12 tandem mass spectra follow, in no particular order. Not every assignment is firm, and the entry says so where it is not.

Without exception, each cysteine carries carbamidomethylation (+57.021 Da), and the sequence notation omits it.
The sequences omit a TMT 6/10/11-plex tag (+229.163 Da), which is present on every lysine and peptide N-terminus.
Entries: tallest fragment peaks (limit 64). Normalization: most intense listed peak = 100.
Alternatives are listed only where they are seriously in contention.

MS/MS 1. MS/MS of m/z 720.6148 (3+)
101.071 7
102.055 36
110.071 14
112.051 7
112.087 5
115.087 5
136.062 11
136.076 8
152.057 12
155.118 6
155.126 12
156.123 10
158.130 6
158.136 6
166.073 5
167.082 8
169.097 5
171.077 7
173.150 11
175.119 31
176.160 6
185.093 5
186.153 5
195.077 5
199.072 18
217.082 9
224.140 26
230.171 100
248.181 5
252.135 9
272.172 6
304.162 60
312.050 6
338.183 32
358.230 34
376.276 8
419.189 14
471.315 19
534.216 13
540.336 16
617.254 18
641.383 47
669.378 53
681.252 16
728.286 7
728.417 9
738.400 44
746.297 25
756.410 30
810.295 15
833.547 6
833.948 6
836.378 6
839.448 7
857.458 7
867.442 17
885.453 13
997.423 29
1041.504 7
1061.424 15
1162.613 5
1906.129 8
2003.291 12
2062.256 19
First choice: QLS(+79.97)ESES(+79.97)SLEM(+15.99)DDER (toss-up); QLS(+79.97)ESESS(+79.97)LEM(+15.99)DDER (toss-up)
Organism: Homo sapiens | Neutral mass: 2158.823 Da
Assignments under the best match: imm(Q) at 101.071, imm(E) at 102.055, imm(R-17) at 112.087, y1 at 175.119, whole tag at 230.171, y2 at 304.162, b1 at 358.230, y3 at 419.189, b2 at 471.315, y4 at 534.216, b3-98 at 540.336, y5-64 at 617.254, b4-98 at 669.378, y5 at 681.252, y6-64 at 746.297, b5-98 at 756.410, y6 at 810.295, b5-18 at 836.378, b6-98 at 885.453

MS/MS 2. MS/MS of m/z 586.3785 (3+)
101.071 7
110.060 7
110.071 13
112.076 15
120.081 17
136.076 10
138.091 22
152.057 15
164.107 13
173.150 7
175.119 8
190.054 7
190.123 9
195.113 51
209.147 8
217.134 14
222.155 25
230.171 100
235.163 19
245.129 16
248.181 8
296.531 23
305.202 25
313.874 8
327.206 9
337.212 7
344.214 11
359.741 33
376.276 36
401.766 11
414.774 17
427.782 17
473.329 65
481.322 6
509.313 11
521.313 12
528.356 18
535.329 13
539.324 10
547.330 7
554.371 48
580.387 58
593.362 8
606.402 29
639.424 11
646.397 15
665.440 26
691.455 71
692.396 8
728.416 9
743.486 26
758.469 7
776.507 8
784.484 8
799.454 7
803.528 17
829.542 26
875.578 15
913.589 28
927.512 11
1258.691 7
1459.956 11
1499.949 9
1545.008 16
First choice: none found
Neutral mass: 1756.114 Da

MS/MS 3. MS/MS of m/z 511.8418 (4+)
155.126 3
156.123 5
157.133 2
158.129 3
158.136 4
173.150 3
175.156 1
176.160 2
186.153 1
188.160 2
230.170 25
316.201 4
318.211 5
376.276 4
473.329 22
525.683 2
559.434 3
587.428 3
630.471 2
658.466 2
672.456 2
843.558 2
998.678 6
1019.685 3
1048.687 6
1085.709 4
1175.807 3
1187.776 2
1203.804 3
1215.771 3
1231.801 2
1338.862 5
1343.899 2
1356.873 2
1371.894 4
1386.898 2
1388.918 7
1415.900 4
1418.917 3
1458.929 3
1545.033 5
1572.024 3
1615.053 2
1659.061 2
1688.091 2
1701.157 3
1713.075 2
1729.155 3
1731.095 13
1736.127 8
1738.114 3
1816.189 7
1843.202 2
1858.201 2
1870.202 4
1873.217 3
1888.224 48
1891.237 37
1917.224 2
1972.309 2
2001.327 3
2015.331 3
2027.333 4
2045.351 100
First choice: no reliable match
Neutral mass: 2043.338 Da

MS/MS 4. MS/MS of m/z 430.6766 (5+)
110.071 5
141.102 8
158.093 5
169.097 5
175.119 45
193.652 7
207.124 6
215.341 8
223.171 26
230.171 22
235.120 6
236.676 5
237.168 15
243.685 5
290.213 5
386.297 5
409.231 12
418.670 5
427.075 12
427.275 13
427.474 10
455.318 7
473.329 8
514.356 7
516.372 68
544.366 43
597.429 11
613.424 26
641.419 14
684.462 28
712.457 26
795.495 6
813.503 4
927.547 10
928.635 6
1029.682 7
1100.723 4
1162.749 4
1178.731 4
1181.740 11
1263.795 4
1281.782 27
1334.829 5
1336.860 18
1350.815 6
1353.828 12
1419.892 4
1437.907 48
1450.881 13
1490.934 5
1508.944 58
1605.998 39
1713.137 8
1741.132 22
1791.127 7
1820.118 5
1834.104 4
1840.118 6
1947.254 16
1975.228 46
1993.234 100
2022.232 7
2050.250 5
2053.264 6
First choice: unidentified
Neutral mass: 2148.347 Da

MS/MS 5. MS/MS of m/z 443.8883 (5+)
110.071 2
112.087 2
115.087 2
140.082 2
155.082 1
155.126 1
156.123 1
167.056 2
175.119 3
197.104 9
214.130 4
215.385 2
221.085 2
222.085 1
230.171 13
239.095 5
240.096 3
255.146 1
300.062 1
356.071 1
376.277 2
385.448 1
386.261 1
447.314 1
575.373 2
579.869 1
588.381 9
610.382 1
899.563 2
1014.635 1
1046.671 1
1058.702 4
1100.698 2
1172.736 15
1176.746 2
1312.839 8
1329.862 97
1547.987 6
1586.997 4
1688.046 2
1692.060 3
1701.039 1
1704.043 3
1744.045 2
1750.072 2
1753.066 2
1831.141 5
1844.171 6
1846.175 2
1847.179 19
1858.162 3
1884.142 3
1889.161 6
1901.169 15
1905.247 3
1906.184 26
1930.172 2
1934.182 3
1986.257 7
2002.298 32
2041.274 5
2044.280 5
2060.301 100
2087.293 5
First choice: unknown
Neutral mass: 2214.405 Da

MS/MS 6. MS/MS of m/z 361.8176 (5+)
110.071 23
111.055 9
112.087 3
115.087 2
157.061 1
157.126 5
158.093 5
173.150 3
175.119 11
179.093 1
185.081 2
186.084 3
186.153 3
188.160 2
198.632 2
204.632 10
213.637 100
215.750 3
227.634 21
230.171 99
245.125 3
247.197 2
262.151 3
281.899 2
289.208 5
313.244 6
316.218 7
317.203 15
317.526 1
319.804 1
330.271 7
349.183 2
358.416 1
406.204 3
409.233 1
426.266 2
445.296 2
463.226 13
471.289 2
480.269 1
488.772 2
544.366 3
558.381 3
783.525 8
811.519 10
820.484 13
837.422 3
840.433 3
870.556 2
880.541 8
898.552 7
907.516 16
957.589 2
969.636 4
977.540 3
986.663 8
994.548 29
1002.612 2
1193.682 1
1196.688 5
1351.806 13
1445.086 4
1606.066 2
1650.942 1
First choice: SHKSSKGGSSR (near certain)
Calculated mass: 1804.0524 Da | Error: -0.4 ppm | Matched intensity: 58% | Organism: Homo sapiens | Neutral mass: 1804.052 Da
Assignments: imm(H) at 110.071, imm(R-17) at 112.087, y1-17 at 158.093, y1 at 175.119, b2^2 at 227.634, whole tag at 230.171, y2-17 at 245.125, y2 at 262.151, a1 at 289.208, b1 at 317.203, y3 at 349.183, prec-17^5 at 358.416, y4 at 406.204, a2 at 426.266, y5 at 463.226, y8-18^2 at 488.772, a3 at 783.525, b3 at 811.519, y6 at 820.484, a4 at 870.556, b4-18 at 880.541, b4 at 898.552, y7 at 907.516, y8 at 994.548, y9 at 1351.806

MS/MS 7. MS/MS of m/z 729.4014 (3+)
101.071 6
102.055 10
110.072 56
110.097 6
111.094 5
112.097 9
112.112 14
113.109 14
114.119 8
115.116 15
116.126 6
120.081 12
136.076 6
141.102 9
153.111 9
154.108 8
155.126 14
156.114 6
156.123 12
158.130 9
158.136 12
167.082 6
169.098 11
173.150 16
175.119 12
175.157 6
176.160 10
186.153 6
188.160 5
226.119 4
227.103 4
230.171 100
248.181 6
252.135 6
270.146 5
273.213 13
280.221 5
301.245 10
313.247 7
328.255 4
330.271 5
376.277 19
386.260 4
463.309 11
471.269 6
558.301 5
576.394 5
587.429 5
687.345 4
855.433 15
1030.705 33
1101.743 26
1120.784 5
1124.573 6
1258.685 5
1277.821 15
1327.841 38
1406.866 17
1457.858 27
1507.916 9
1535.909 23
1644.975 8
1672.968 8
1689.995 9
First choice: unidentified
Neutral mass: 2185.182 Da

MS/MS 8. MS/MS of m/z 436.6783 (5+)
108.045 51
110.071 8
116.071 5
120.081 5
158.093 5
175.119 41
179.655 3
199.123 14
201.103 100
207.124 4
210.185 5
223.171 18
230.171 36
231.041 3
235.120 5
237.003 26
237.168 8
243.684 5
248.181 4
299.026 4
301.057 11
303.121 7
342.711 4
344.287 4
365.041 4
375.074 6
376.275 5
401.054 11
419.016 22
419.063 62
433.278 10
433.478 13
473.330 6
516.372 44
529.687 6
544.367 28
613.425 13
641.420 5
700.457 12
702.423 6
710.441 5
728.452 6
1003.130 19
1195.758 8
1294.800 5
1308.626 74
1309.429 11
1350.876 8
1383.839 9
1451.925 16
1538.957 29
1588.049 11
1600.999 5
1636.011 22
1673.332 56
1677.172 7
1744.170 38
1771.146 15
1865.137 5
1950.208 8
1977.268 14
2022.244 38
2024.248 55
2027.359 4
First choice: no peptide assigned
Neutral mass: 2178.355 Da

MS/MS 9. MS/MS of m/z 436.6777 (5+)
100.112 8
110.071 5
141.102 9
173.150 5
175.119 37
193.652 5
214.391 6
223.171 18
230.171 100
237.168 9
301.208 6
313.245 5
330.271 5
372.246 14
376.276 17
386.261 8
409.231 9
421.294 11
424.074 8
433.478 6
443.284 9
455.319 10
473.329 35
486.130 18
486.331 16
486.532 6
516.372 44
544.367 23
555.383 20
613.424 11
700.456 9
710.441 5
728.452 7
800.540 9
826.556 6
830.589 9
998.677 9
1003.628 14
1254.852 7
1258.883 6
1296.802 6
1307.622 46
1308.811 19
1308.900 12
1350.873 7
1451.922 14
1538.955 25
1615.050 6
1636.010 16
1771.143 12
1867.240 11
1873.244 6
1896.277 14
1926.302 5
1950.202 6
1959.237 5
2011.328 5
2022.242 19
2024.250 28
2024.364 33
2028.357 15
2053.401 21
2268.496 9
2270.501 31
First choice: no peptide assigned
Neutral mass: 2178.352 Da

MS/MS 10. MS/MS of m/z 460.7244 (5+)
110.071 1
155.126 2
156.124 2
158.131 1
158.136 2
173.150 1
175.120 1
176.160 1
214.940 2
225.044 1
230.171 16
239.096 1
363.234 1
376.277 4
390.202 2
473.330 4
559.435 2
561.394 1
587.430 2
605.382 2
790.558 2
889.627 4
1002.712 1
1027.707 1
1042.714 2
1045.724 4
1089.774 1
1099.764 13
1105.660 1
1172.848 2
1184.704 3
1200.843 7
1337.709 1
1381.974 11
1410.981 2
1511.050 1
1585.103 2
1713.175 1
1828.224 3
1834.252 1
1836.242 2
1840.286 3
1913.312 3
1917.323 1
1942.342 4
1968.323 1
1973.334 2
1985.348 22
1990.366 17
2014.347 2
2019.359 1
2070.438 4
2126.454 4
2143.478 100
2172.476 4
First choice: unknown
Neutral mass: 2298.586 Da

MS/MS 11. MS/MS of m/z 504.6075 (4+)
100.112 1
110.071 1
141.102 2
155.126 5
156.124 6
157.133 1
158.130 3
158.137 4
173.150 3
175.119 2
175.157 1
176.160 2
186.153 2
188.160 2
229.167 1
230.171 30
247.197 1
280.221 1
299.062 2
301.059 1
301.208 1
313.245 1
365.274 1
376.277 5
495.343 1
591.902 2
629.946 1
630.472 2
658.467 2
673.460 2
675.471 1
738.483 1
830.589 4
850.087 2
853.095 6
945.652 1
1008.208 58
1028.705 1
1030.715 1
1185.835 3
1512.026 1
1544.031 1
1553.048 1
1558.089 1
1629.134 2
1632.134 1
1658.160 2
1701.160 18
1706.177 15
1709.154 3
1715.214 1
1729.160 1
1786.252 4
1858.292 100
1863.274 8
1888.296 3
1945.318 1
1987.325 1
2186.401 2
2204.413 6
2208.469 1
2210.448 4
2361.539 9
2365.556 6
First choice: AKVAKPKK (likely)
Neutral mass: 2014.401 Da
Assignments: whole tag at 230.171, b1 at 301.208, y1 at 376.277, y5^2 at 629.946, a2 at 630.472, b2 at 658.467, y3 at 830.589, prec^2 at 1008.208, b5 at 1185.835, y7 at 1715.214

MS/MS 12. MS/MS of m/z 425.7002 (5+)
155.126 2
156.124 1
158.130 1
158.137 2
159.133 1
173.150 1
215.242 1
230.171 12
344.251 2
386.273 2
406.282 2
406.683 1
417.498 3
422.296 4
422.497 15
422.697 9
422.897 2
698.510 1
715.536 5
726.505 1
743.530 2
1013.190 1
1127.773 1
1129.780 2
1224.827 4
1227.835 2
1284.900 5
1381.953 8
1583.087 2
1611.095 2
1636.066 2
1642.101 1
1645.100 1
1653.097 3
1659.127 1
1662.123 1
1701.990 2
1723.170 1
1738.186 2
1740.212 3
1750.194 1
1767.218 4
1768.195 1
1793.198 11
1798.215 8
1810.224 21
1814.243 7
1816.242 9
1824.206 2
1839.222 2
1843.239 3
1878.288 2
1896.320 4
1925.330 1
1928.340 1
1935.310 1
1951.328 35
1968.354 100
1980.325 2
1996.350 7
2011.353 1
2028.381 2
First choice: unidentified
Neutral mass: 2123.465 Da

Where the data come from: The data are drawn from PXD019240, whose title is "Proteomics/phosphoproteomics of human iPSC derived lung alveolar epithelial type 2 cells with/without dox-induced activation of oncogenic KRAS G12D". Sample from Homo sapiens. Protein digestion was performed with trypsin. Note that the instrument was Q Exactive HF-X. Fragment peaks have been charge-reduced to 1+ wherever their charge could be determined.